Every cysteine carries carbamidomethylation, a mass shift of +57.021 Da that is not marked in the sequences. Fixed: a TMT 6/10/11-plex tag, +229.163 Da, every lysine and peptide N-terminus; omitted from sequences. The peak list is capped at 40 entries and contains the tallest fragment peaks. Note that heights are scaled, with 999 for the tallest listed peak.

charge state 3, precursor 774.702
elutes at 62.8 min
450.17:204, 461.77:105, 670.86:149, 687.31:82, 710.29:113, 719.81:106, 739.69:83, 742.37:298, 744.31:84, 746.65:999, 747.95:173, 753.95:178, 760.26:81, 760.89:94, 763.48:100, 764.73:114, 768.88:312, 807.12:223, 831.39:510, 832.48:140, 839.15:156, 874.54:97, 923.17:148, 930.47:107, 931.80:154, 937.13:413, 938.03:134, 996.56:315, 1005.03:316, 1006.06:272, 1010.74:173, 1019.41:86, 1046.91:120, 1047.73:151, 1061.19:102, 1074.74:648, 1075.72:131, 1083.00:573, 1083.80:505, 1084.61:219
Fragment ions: 450.17 = y3 +FQR, 710.29 = y5 +ME, 839.15 = y6 +E, 746.65 = y12²⁺, 996.56 = y17²⁺, 831.39 = b6, 930.47 = b7 +V, 742.37 = b12²⁺, 807.12 = b13²⁺ +E, 937.13 = b15²⁺ +ME, 1010.74 = b16²⁺ +F, 1074.74 = b17²⁺ +Q, 768.88 = parent-H2O³⁺, 832.48 = b6 iso1
Interpretation: TLNASDVLSAMEEMEFQR + a sodium ion in place of a proton (+21.982 Da) (site open) (low, 40%)
Neutral mass: 2321.084 Da

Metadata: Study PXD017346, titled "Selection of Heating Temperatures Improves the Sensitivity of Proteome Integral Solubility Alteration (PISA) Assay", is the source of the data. This one is from Homo sapiens. Conditions of this sample: material: cell line lysate. Proteins were subjected to digestion with trypsin. Data were collected with CID fragmentation on Orbitrap Fusion. Fragment masses are of low resolution, good to about 0.5 m/z.